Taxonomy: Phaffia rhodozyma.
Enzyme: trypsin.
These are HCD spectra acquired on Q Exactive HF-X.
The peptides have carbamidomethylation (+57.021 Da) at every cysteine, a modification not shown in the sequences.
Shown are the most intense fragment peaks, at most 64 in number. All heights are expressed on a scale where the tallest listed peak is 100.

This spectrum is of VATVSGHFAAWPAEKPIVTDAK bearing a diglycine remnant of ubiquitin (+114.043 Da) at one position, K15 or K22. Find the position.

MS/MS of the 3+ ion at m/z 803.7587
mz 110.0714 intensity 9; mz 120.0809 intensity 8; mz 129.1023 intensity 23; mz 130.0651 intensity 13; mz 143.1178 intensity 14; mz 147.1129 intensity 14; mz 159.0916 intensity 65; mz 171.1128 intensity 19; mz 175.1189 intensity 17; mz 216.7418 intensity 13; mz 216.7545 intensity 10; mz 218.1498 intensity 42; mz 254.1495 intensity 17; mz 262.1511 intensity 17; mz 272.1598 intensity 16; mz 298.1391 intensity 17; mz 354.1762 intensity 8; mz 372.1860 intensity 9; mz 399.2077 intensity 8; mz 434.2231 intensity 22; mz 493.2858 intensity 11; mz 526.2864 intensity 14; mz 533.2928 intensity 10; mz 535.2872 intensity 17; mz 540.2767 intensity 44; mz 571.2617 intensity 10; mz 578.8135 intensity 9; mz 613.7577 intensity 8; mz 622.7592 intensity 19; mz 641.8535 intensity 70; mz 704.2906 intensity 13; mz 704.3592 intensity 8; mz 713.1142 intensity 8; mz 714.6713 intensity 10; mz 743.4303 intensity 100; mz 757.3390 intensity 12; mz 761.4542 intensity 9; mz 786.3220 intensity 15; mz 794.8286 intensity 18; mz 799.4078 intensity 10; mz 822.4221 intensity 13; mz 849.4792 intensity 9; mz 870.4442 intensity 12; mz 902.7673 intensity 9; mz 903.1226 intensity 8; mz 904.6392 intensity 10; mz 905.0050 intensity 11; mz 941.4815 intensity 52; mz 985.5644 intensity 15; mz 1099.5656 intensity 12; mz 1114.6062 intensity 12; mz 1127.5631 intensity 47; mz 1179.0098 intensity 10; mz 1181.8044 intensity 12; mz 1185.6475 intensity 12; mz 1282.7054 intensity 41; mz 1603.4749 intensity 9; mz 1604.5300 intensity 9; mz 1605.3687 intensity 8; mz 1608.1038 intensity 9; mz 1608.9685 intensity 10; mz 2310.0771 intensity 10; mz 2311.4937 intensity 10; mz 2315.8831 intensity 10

The site turns out to be K15: VATVSGHFAAWPAEK[GG]PIVTDAK. y2 at 218.1498, y4 at 434.2231 and y7 at 743.4303 can be explained by K15 but not by K22.

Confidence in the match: firm, 99%
Annotation: 110.0714: imm. H, 120.0809: imm. F, 129.1023: y1-H2O, 143.1178: a2, 147.1129: y1, 159.0916: imm. W, 171.1128: b2, 218.1498: y2, 254.1495: b3-H2O, 272.1598: b3, 298.1391: PAE internal, 354.1762: EK[GG]-H2O internal, 372.1860: EK[GG] internal, 434.2231: y4, 493.2858: y8++, 526.2864: PIVTD internal, 533.2928: y5, 540.2767: PAEK[GG] internal, 641.8535: y11++, 743.4303: y7, 799.4078: b8, 870.4442: b9, 941.4815: b10, 985.5644: y8, 1099.5656: a11, 1114.6062: y9, 1127.5631: b11, 1185.6475: y10, 1282.7054: y11